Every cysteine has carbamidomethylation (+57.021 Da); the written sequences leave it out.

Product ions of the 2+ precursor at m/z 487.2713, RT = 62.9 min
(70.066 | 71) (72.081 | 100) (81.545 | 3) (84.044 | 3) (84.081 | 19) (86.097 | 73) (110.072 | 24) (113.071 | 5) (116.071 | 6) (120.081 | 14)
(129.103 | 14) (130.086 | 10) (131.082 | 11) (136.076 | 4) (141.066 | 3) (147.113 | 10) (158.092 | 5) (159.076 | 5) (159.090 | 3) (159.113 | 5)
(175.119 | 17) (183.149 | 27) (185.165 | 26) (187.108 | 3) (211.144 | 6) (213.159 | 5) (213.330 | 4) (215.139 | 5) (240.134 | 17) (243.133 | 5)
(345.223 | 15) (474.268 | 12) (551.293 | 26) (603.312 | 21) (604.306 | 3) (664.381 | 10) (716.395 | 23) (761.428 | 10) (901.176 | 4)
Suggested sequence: ASVLEELGR
Certainty: 0.99
PTMs: none
Theoretical neutral mass: 972.5240 Da
Precursor mass error: +4.1 ppm
Share of listed intensity explained: 57%
Cleavages seen: 6 of 8
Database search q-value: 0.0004
Neutral mass: 972.528 Da
Order not shown by the fragments: A1-S2, L7-G8
Annotated peaks: {"imm. V": 72.08, "imm. E-H2O": 84.04, "imm. L/I": 86.10, "a2+": 131.08, "b2-H2O+": 141.07, "y1-NH3+": 158.09, "b2+": 159.08, "internal SV-CO": 159.11, "y1+": 175.12, "internal VL-CO": 185.17, "internal SV": 187.11, "internal VL": 213.16, "internal LE-CO": 215.14, "b3-H2O+": 240.13, "internal LE": 243.13, "y3+": 345.22, "y4+": 474.27, "y5+": 603.31, "y6+": 716.40}

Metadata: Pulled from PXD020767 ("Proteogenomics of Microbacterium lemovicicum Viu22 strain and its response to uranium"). The sample was prepared from Microbacterium sp. LEw-1055. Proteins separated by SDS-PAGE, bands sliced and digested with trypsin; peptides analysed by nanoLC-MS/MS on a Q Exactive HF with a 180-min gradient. Sample conditions: strain: Viu22. Proteolysis was carried out with trypsin. Measured on Q Exactive HF.